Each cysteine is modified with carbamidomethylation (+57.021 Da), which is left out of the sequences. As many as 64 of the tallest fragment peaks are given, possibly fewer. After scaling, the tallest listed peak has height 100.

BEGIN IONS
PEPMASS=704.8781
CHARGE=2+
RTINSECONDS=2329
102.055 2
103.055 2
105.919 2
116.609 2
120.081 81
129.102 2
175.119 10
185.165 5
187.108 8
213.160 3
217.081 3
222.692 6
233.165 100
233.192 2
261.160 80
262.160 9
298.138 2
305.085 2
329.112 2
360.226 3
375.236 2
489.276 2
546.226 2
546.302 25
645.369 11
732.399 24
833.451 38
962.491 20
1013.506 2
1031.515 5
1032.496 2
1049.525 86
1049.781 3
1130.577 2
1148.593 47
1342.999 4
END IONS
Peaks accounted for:
y_1 +R 175.119
y_3 +IS 375.236
y_4 +N 489.276
y_5 +G 546.302
y_6 +V 645.369
y_7 +S 732.399
y_8 +T 833.451
y_9 +E 962.491
y_10 +S 1049.525
y_11 +V 1148.593
b_2 +FL 261.160
b_3 +V 360.226
y_10-H2O 1031.515
y_10-NH3 1032.496
b_11-NH3 1130.577
a_2 233.165
int(LV-CO) 185.165
int(VS) 187.108
int(LV) 213.160
int(SE) 217.081
imm E 102.055
imm F 120.081
Best candidate: FLVSETSVGNISR (confident)
PTMs: none
Molecular formula: C61H101N17O21
Calculated monoisotopic mass: 1407.7358 Da
Error: +4.2 ppm
Share of listed intensity explained: 93%
Cleavages seen: 10 of 12
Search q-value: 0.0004
Protein match: SAM-dependent MTase RsmB/NOP-type domain-containing protein (SMACR_01688, A0A8S9A375)
Position in protein: 179-191
Protein's organism: Sordaria macrospora
Measured neutral mass: 1407.742 Da
Residues whose order the peaks leave open: F1-L2, I11-S12

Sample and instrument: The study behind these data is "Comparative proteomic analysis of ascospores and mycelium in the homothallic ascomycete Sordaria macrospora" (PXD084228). The biological material was derived from Sordaria macrospora. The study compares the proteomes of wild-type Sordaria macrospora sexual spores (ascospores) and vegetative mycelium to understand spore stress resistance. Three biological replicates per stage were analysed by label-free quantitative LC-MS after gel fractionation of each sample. Sample details: genotype: wild type; medium: SWG medium. Peptides were produced with trypsin as the protease. Which instrument and fragmentation? Q Exactive HF and HCD.